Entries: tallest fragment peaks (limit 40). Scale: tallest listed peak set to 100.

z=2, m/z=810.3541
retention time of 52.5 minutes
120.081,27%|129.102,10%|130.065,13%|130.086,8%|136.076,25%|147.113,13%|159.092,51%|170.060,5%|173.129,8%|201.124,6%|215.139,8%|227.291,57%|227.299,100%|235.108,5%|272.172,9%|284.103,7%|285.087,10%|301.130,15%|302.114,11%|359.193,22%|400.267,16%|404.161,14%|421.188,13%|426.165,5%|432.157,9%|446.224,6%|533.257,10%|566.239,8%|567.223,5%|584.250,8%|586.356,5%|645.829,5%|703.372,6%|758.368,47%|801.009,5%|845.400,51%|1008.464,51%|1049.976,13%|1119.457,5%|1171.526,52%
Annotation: {"120.081": "imm(F)", "129.102": "y1-H2O", "130.086": "y1-NH3", "136.076": "imm(Y)", "147.113": "y1", "159.092": "imm(W)", "284.103": "b2-H2O", "285.087": "b2-NH3", "302.114": "b2", "359.193": "y3", "421.188": "a3", "426.165": "int. N[Deamidated]FY", "432.157": "b3-NH3", "446.224": "y4", "533.257": "y5", "758.368": "y7", "845.400": "y8", "1008.464": "y9", "1171.526": "y10"}
Peptide call: WN[Deamidated]FYYSPQSSPDK
Match confidence: probable, 95%
Close rivals: none
Calculated mass: 1618.6940 Da
Precursor mass error: -0.2 ppm
Share of listed intensity explained: 57%
Bond coverage: 9 of 12
Protein match: Apolipoprotein B-100 (APOB, P04114)
Species: Homo sapiens
Observed mass: 1618.694 Da
Order taken from the database: W1-N2, P7-Q8, P11-D12

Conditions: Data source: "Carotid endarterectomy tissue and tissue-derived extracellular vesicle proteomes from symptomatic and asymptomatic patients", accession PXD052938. Organism(s): Homo sapiens. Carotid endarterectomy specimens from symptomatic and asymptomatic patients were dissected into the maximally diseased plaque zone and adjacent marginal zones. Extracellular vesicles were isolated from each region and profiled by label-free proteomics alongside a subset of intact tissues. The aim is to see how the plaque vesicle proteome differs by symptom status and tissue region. Peptides were produced with trypsin as the protease. Spectra were acquired by HCD fragmentation; the instrument was Orbitrap Exploris 480.